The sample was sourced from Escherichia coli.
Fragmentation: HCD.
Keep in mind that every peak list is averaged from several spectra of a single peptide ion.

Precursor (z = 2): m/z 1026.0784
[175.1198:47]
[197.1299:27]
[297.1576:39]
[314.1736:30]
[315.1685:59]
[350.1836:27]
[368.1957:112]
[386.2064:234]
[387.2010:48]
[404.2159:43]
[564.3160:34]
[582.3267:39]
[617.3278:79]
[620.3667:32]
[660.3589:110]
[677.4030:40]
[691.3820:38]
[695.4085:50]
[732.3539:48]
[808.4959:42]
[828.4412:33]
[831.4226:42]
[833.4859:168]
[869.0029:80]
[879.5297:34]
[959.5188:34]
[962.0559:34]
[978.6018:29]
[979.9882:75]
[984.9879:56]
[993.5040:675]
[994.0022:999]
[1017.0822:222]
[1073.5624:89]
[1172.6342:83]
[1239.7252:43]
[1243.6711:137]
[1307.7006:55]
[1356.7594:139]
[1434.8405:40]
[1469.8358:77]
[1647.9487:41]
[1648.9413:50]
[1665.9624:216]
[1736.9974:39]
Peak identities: 197.1299 PV internal, 297.1576 b3-H2O, 315.1685 b3, 368.1957 b4-H2O, 386.2064 b4, 404.2159 y3, 564.3160 b6-H2O, 582.3267 b6, 617.3278 y5, 677.4030 b7-H2O, 695.4085 b7, 732.3539 y6, 808.4959 b8, 831.4226 y7, 833.4859 y15^2+, 869.0029 y16^2+, 879.5297 b9, 959.5188 y8, 978.6018 b10, 1017.0822 prec-H2O^2+, 1073.5624 y9, 1172.6342 y10, 1243.6711 y11, 1356.7594 y12, 1434.8405 b14, 1469.8358 y13, 1647.9487 b16, 1648.9413 y15-NH3, 1665.9624 y15, 1736.9974 y16
Ranked matches:
* EGKAPVILAVNKVDNVQEK, 0.99
Chemical formula: C90H155N25O29 | Explained intensity: 51% | Backbone bonds with an ion: 12 of 18 | Protein: GTPase Era (era, P06616) | Residues: 114-132